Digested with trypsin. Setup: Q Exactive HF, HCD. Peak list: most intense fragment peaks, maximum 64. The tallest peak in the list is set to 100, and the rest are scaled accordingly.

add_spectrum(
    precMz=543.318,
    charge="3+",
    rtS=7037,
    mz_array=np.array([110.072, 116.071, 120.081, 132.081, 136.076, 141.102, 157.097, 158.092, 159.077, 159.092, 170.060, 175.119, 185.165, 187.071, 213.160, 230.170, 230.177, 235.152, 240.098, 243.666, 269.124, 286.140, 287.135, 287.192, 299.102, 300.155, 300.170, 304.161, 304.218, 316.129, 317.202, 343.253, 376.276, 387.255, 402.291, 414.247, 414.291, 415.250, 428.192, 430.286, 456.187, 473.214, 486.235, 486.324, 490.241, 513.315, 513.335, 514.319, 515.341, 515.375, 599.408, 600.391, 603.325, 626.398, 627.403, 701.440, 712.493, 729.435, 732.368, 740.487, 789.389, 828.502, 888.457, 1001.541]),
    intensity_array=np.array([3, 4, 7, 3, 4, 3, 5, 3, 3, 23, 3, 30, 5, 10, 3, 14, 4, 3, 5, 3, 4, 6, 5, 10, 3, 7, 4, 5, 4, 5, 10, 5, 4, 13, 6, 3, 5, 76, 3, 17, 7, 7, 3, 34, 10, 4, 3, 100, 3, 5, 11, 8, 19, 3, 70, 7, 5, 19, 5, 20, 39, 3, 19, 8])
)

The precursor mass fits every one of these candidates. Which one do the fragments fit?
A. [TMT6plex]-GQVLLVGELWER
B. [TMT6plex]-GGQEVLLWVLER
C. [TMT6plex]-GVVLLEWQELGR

A, [TMT6plex]-GQVLLVGELWER.

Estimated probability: 99%
What each peak is: internal VG 157.10; y1-NH3 158.09; internal GE-CO 159.08; immonium W 159.09; y1 175.12; internal VL-CO 185.17; internal GE 187.07; internal VL 213.16; cleaved tag 230.17; internal VGE 286.14; y2-NH3 287.14; b1 287.19; internal GEL 300.16; internal LW 300.17; y2 304.16; internal WE 316.13; a2 387.26; b2 415.25; y3-NH3 473.21; internal GELW 486.24; a3 486.32; y3 490.24; b3 514.32; a4 599.41; y4 603.33; b4 627.40; a5 712.49; y5 732.37; b5 740.49; y6 789.39; y7 888.46; y8 1001.54